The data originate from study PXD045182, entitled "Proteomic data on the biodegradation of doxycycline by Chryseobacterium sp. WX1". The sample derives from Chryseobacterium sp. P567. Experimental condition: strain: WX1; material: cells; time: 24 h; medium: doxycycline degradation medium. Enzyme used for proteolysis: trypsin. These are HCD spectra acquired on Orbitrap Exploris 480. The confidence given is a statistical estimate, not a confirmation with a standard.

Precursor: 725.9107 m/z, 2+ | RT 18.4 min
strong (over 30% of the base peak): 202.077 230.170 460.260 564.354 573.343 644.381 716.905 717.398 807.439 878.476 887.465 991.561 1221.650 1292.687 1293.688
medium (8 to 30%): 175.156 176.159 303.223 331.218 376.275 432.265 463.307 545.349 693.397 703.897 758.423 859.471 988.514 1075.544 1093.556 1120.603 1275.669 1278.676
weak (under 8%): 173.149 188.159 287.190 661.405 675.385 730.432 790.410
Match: [+229.1629]-TEIANETSK[+229.1629]
Assignment confidence: almost certain
Modified residues: a TMT 6/10/11-plex tag on the N-terminus and a TMT 6/10/11-plex tag on K9; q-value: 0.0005; Source protein: LemA family protein (EG352_09675, A0AAD0YW55); Residues: 91-99; Precursor neutral mass: 1449.807 Da; Order not fixed by the main ion series: none
What each peak is: [(230.170, "intact tag"), (460.260, "b2"), (878.476, "y6"), (717.398, "precursor-NH3²⁺"), (573.343, "b3"), (716.905, "precursor-H2O²⁺"), (644.381, "b4"), (807.439, "y5"), (564.354, "y3"), (991.561, "y7"), (887.465, "b6"), (331.218, "b1"), (463.307, "y2"), (376.275, "y1"), (1120.603, "y8"), (758.423, "b5"), (693.397, "y4"), (988.514, "b7"), (432.265, "a2"), (545.349, "a3"), (859.471, "a6"), (1075.544, "b8"), (303.223, "a1"), (790.410, "y5-NH3"), (675.385, "y4-H2O"), (730.432, "a5")]